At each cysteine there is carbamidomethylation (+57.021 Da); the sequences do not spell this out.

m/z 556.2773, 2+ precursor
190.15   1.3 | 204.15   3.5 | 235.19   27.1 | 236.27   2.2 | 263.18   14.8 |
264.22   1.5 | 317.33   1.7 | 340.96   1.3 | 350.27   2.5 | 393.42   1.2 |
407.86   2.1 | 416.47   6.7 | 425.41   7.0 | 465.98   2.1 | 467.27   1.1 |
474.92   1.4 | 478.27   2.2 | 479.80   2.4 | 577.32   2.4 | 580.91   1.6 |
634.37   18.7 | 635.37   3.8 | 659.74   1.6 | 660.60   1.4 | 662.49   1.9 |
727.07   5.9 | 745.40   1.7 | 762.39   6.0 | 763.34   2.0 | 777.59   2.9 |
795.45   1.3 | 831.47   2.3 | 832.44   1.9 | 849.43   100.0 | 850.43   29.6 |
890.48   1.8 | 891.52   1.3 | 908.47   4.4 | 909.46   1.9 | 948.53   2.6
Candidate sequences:
1. YVSQGEMIGK (0.99)
Mods: none
Precursor error: +1.9 ppm
Explained intensity: 82%
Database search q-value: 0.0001
Observed mass: 1110.540 Da
Interpreted peaks:
204.15,y2
577.32,y5
634.37,y6
762.39,y7
849.43,y8
425.41,y8^2
263.18,b2
350.27,b3
478.27,b4
908.47,b8
831.47,y8-H2O
890.48,b8-H2O
235.19,a2
635.37,y6 13C
763.34,y7 13C
850.43,y8 13C
909.46,b8 13C

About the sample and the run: Sample details: organism: Bdellovibrio bacteriovorus; material: cells; extract: sucrose gradient top fraction (soluble cytosolic proteins); method: LTQ Orbitrap Velos, CID, 120 min stepped gradient. The proteins had been digested by trypsin. Fragmented using CID. MS2 resolution: low (0.5 m/z tolerance).